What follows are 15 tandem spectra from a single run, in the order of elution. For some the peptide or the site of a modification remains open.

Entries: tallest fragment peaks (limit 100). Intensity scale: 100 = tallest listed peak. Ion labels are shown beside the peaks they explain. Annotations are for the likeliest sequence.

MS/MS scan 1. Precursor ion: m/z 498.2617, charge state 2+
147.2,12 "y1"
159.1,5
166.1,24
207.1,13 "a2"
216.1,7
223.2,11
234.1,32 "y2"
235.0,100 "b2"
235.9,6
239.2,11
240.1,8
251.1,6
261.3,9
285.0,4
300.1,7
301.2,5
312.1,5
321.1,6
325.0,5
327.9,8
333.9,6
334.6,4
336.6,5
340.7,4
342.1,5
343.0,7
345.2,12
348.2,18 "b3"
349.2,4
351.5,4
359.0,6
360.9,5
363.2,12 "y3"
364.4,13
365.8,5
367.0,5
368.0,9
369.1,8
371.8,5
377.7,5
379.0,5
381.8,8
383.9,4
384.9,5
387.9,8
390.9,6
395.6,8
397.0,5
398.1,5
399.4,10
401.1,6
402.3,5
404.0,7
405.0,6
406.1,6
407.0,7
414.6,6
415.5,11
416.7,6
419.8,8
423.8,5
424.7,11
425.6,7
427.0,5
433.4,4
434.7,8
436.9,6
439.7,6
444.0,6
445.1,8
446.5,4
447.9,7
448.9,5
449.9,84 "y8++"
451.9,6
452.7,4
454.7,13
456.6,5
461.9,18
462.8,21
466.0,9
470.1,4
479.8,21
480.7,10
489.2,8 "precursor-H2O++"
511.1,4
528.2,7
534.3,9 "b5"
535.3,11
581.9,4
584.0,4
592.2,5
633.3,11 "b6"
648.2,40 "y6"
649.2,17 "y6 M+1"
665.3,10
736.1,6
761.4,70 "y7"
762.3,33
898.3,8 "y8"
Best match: PHIGEVESK
P(correct): 0.99
Could also be: nothing close
Precursor error: +0.5 ppm; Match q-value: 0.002; Protein's organism: Filifactor alocis

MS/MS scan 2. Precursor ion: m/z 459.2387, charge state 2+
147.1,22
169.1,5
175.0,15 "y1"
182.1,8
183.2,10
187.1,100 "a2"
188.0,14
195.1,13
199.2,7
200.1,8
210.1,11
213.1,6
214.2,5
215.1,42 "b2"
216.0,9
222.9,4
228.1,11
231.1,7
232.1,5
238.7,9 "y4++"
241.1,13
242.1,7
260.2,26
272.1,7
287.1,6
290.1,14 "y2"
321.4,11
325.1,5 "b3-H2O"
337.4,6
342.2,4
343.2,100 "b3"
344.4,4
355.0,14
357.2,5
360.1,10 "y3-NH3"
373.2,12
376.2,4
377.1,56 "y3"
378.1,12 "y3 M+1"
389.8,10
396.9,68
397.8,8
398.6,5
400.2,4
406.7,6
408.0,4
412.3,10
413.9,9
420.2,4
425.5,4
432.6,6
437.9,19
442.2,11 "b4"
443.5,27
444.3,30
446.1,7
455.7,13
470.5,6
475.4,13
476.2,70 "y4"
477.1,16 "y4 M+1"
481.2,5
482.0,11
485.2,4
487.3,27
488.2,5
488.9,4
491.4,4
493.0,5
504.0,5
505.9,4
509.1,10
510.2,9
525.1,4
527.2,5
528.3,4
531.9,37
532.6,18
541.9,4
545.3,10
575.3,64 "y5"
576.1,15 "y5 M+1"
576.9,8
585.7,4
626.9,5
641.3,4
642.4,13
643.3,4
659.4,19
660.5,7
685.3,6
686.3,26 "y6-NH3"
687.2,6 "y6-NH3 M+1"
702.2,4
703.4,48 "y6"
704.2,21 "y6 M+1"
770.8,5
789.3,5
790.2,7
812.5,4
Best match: DVQVVSN(+0.98)R
P(correct): 0.98
Could also be: nothing close
Precursor error: +1.6 ppm; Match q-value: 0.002; Protein's organism: Filifactor alocis

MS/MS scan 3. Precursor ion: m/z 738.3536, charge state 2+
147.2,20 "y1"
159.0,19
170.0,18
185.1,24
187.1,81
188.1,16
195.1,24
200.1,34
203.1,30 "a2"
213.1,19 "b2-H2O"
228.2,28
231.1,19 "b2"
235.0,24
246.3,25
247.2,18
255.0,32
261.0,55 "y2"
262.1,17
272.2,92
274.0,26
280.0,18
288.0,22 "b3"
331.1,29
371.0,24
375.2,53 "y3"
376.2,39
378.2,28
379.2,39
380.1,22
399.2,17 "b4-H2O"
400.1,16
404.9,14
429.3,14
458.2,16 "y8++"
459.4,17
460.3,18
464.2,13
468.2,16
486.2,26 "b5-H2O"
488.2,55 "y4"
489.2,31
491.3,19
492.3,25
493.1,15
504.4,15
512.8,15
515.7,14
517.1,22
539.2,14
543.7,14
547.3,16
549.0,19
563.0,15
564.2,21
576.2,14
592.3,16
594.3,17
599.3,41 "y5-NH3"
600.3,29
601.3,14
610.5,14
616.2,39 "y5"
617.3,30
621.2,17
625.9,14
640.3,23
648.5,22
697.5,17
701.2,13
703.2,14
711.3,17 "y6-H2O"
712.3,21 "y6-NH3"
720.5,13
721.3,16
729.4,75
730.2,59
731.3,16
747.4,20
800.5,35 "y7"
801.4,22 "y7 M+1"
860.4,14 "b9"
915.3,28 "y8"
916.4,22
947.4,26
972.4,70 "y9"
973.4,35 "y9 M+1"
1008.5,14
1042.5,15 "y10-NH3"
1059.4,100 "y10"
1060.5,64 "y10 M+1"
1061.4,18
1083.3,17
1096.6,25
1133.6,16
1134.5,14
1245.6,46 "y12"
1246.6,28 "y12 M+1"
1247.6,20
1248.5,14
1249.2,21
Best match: ETGESGN(+0.98)AIQLNNK
P(correct): 0.80
Could also be: another sequence or form (confidence 0.20)

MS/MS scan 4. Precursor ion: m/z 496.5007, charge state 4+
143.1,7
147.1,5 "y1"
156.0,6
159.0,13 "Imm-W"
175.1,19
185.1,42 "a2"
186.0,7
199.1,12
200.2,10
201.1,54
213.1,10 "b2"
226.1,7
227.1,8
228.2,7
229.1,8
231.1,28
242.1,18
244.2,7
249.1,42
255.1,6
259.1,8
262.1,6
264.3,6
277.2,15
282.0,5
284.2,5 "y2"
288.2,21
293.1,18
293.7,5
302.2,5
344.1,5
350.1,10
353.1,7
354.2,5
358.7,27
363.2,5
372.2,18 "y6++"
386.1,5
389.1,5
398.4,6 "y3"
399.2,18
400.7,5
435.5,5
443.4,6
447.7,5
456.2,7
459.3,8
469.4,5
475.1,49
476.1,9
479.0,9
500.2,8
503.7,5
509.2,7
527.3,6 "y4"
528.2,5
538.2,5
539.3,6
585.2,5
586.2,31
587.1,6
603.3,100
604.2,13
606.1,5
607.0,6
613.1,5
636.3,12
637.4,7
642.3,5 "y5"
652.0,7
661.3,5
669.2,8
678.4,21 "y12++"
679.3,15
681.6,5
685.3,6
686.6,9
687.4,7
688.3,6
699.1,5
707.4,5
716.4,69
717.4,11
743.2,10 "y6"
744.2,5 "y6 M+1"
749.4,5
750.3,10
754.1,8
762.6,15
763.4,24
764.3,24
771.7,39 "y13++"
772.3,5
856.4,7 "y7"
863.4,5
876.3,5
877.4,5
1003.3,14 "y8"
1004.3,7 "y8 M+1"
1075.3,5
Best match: VIDIWGSHAFLTDENHK picked at isotope +1
P(correct): 0.99
Could also be: nothing close
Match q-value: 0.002; Protein's organism: Filifactor alocis

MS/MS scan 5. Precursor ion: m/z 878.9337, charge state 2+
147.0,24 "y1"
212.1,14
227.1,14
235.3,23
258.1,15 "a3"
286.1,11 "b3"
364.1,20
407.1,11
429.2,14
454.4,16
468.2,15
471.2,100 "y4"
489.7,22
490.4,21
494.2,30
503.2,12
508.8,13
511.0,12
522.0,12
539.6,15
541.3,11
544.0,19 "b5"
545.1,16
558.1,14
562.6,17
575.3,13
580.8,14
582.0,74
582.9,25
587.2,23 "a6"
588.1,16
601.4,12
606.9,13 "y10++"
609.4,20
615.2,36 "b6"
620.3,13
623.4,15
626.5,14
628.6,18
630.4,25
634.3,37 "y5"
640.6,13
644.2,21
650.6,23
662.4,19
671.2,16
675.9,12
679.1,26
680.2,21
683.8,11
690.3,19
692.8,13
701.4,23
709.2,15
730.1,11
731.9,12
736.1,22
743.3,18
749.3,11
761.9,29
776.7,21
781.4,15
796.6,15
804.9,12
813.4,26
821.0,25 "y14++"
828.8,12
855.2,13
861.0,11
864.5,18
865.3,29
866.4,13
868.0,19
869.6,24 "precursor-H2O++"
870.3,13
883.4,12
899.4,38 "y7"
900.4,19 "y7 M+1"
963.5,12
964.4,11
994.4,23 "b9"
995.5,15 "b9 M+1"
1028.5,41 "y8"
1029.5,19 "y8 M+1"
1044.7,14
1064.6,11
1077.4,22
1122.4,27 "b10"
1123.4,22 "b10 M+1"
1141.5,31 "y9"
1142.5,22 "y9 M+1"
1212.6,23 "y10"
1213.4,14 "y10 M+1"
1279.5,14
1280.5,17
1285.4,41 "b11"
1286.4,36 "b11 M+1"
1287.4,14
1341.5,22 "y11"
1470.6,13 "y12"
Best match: DGIEEALEHQYPNLK picked at isotope +1
P(correct): 0.99
Could also be: nothing close
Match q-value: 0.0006; Protein's organism: Filifactor alocis

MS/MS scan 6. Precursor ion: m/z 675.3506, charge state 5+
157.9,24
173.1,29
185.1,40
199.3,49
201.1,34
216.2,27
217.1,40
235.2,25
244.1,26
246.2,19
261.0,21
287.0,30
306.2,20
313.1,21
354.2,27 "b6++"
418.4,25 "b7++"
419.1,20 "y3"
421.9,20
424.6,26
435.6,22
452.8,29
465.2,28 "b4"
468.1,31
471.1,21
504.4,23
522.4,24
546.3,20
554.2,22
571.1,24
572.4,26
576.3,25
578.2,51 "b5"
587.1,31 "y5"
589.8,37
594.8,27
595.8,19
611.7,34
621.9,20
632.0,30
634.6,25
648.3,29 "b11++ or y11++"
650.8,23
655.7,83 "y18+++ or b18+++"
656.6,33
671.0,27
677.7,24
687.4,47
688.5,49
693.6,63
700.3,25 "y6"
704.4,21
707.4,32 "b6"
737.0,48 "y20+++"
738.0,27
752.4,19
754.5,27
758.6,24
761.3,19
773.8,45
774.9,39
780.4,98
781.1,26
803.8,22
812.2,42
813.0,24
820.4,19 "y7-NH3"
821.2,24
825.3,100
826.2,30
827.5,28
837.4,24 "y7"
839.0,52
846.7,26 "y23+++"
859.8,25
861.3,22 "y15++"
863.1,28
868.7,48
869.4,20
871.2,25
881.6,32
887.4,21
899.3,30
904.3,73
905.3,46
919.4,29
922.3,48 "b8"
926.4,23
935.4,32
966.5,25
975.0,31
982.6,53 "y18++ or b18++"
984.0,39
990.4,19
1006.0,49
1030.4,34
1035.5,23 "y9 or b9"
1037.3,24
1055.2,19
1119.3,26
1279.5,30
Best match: HTPEIEQSIEMIGGEPSKIIFTPHLAPM(+15.99)PR picked at isotope +1
P(correct): 0.98
Could also be: nothing close
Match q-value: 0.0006; Protein's organism: Filifactor alocis

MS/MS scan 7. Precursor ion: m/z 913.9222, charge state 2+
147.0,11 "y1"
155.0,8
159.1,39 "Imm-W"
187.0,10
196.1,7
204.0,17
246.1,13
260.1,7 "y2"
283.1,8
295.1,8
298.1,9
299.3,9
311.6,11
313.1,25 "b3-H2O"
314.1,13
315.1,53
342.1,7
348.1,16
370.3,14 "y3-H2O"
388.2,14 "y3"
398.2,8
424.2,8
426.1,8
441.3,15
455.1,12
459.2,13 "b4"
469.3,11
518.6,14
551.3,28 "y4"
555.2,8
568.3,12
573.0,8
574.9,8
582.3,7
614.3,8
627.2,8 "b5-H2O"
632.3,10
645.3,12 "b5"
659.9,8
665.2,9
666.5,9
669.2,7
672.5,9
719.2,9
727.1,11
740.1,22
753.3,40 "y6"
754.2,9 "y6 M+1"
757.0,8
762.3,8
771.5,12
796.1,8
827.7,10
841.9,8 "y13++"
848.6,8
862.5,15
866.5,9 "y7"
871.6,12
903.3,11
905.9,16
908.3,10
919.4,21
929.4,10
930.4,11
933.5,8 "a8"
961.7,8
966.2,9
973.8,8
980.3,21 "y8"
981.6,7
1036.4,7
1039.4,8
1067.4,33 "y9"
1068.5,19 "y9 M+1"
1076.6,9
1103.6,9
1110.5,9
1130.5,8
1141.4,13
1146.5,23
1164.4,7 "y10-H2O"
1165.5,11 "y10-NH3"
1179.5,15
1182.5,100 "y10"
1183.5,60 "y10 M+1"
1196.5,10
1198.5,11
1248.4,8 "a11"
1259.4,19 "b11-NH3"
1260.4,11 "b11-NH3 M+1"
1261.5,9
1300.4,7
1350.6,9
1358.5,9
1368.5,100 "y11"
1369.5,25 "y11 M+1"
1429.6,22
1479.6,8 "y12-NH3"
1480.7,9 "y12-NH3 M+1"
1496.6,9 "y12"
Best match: GSWQWN(+0.98)SNISDYQLK
P(correct): 0.65
Could also be: GSWQWNSN(+0.98)ISDYQLK (confidence 0.35)
Same sequence; the site is what is uncertain.
Protein's organism: Filifactor alocis

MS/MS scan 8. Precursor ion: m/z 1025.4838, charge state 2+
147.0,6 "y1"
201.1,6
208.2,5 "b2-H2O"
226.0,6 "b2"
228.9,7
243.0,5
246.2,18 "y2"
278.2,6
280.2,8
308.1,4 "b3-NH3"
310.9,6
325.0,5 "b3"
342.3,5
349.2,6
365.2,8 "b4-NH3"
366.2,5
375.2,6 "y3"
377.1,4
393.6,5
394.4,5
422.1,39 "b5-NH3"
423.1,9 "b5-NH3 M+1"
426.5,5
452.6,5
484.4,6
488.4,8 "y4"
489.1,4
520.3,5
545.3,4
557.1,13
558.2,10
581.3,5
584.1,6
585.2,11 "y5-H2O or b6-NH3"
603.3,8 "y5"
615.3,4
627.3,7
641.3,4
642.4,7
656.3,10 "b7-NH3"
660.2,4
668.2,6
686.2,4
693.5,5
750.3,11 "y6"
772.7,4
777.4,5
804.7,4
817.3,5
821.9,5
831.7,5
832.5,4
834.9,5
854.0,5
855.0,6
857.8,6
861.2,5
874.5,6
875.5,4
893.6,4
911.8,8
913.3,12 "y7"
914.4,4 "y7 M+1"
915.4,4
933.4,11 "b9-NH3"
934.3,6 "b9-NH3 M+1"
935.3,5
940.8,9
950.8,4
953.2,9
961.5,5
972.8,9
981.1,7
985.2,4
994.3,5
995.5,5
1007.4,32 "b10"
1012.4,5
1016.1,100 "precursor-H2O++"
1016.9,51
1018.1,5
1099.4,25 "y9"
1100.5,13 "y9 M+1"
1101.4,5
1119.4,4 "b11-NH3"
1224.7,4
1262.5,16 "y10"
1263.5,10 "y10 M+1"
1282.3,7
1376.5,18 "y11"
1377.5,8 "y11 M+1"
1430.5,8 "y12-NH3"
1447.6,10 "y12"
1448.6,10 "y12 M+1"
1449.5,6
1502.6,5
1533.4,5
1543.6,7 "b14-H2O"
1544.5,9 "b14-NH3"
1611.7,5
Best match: QPVGGYANYGEYFDLEVK picked at isotope +1
P(correct): 0.98
Could also be: nothing close
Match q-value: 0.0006; Protein's organism: Filifactor alocis

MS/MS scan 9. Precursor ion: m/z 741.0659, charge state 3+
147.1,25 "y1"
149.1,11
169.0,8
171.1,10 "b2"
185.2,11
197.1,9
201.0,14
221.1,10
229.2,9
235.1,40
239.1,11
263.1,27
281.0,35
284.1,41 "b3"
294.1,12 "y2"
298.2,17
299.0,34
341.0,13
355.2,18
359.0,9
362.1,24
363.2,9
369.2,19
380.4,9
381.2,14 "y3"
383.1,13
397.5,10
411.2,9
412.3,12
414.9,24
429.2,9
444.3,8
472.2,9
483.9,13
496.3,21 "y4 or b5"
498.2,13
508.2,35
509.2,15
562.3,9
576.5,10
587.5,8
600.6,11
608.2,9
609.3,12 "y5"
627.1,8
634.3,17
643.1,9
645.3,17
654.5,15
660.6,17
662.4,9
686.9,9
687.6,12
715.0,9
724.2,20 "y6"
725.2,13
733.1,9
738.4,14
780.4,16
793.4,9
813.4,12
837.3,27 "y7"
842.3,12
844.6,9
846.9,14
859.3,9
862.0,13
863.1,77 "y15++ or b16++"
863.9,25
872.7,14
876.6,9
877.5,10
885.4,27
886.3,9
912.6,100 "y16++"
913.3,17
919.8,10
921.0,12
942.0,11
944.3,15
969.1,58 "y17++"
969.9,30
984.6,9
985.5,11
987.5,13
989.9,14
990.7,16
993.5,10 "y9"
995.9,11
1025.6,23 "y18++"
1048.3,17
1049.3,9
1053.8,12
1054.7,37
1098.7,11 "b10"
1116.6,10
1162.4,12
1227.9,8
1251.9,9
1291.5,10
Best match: LGLLVTDRTEEGVLDIDSFK picked at isotope +1
P(correct): 0.99
Could also be: nothing close
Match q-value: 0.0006; Protein's organism: Filifactor alocis

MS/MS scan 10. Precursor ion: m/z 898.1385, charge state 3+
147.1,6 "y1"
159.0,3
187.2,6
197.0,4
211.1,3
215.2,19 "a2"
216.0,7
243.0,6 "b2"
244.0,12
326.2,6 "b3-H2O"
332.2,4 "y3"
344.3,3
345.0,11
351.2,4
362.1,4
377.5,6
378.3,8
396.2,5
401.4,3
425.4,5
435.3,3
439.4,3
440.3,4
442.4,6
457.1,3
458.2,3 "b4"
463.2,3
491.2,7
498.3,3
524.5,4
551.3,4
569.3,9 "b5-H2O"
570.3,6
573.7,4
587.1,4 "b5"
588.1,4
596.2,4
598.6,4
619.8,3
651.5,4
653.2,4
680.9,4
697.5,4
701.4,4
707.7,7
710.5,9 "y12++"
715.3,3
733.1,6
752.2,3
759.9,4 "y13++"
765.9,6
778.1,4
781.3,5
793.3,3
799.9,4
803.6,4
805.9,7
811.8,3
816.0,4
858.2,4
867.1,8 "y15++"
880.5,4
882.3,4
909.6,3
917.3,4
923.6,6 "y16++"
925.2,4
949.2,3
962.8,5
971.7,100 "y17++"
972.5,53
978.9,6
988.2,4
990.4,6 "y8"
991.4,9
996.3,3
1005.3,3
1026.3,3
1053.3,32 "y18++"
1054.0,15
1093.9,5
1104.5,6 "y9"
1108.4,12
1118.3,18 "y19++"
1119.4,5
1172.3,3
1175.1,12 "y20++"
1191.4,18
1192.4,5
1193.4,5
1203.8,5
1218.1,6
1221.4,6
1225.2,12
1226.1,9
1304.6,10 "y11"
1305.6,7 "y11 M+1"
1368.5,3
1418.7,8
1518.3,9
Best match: EITNEYPITLVN(+0.98)SLNPYRIEGQK
P(correct): 0.60
Could also be: EITNEYPITLVNSLNPYRIEGQK picked at isotope +1 (confidence 0.20); another sequence or form (confidence 0.20)
Either deamidation, or the instrument picked a heavier isotope.

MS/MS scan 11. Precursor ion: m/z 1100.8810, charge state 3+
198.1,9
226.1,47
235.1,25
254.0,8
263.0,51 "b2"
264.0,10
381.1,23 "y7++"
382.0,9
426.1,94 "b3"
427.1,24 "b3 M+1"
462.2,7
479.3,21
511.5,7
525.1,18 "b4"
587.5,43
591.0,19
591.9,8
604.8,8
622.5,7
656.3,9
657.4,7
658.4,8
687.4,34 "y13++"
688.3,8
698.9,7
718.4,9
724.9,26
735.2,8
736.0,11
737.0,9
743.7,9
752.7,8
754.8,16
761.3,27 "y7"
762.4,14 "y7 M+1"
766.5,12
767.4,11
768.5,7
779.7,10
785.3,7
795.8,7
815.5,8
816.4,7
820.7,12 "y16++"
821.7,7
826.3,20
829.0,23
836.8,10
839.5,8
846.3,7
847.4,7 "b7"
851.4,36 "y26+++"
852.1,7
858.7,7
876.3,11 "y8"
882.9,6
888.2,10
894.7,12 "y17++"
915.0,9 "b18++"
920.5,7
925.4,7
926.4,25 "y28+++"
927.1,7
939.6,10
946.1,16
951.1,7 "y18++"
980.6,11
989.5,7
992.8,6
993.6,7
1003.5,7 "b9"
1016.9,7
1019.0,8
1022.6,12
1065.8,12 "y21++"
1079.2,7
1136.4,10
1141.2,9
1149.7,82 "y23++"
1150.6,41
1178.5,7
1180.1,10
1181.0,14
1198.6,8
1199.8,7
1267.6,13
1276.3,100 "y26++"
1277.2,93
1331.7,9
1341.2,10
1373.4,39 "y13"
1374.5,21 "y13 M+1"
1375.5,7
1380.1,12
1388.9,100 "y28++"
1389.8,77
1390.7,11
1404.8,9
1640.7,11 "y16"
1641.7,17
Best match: DFYVPQPGVPATAGIFPAVPQGTNN(+0.98)GRGENTK
P(correct): 0.80
Could also be: another sequence or form (confidence 0.20)

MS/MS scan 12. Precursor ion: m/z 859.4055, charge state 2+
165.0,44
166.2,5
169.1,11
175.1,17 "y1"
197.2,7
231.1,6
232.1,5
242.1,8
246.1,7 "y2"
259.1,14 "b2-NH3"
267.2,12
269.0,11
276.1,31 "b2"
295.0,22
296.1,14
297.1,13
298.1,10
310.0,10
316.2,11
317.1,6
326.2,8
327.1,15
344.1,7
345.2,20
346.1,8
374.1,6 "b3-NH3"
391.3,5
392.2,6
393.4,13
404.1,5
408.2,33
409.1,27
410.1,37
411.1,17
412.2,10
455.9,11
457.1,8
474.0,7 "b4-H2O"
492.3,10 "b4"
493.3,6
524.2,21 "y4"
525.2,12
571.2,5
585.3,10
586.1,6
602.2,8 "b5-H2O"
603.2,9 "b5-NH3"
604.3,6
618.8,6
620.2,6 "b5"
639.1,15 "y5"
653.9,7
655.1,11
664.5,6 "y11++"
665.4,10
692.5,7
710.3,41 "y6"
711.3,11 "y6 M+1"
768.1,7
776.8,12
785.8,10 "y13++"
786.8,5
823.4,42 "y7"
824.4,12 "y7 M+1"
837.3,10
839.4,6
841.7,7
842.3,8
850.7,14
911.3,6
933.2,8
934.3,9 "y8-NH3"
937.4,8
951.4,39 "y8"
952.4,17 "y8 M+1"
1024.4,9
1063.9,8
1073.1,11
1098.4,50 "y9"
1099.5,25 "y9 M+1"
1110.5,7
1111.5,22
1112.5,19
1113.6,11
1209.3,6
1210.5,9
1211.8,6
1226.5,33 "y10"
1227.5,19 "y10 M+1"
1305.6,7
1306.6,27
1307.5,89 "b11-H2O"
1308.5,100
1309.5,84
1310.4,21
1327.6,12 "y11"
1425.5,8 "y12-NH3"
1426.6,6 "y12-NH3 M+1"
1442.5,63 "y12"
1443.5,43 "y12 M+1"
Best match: FQN(+0.98)TQFQLADMFAR
P(correct): 0.99
Could also be: nothing close
Precursor error: +2.0 ppm; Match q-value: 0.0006; Protein's organism: Filifactor alocis

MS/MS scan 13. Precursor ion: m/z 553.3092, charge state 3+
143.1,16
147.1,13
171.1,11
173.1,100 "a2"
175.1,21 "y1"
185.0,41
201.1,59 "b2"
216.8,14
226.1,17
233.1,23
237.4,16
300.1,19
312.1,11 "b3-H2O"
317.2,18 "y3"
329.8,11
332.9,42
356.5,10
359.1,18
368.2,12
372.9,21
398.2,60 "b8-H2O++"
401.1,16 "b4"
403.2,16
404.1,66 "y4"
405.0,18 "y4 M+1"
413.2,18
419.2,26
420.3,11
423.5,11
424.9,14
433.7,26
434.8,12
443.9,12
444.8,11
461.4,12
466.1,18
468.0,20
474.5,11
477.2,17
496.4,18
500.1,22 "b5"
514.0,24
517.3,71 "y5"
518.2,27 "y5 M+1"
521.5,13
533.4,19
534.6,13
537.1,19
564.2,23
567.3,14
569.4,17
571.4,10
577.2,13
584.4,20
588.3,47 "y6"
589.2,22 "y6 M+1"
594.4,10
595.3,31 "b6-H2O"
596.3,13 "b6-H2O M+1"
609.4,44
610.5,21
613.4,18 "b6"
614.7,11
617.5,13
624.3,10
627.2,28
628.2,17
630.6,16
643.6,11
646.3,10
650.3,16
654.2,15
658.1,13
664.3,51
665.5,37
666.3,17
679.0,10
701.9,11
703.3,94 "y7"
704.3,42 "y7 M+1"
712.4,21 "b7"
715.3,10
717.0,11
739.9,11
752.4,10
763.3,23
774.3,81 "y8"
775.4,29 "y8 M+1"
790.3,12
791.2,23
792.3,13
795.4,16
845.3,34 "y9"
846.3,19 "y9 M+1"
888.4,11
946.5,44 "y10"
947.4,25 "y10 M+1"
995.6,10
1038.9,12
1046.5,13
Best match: TVEAVLVTAADAISAAR
P(correct): 0.99
Could also be: nothing close
Precursor error: +0.7 ppm; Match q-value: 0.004; Protein's organism: Filifactor alocis

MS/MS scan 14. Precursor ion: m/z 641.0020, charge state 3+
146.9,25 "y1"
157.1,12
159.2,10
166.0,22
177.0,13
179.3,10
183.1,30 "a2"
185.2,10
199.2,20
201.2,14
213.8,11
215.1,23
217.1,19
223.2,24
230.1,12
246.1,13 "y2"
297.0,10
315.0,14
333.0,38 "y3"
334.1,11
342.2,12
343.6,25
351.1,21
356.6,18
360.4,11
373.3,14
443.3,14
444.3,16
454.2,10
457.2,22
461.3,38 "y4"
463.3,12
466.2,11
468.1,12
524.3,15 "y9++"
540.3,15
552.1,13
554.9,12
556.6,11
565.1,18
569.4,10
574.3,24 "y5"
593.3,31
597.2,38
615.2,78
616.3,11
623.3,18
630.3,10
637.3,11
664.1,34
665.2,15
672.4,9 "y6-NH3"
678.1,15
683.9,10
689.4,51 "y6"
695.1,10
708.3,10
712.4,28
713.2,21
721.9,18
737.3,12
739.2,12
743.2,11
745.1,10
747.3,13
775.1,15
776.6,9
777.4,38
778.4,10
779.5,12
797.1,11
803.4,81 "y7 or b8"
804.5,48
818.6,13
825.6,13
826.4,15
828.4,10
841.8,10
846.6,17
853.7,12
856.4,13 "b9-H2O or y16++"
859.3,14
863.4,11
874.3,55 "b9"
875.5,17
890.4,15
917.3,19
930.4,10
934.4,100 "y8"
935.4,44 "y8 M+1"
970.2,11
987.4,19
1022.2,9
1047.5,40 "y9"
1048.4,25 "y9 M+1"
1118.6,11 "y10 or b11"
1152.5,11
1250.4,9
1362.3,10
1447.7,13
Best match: PLPAGFGYAIMNDIQSVK
P(correct): 0.99
Could also be: nothing close
Precursor error: +1.4 ppm; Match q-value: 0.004; Protein's organism: Filifactor alocis

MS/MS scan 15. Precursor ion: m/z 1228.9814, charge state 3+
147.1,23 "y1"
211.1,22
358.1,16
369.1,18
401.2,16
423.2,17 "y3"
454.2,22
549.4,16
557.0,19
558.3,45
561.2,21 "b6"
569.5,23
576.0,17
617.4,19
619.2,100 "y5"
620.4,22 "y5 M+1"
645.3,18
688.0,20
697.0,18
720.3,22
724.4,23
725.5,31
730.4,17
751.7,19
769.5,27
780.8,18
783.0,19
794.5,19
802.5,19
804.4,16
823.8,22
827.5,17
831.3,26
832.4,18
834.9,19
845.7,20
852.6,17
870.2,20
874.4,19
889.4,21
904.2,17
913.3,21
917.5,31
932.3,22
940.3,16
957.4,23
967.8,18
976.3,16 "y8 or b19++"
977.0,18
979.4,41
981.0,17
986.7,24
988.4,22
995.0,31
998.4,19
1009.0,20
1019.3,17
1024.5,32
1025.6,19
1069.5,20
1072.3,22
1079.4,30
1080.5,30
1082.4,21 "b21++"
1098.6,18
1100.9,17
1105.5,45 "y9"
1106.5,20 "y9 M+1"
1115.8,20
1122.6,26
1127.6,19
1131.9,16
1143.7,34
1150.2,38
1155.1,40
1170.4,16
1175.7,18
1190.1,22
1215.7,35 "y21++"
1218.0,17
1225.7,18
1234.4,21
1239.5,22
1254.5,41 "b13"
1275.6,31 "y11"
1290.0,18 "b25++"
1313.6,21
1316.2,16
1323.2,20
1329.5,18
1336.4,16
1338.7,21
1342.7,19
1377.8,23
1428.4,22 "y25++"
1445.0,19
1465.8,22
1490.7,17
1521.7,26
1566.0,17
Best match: GVTGFVGPNSKPIPLTEQEVINMGLEEEVPVIYK picked at isotope +1
P(correct): 0.40
Could also be: another sequence or form (confidence 0.60)

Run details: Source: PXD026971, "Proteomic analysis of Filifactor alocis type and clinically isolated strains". Sample species: Filifactor alocis. Conditions of this sample: material: cells; medium: fastidious anaerobe agar; time: 3 days; extract: tryptic digest (PreOmics iST). Proteins were digested with trypsin. Acquisition: HCD on Orbitrap Fusion. Low-resolution MS/MS; allow 0.5 m/z on fragment masses.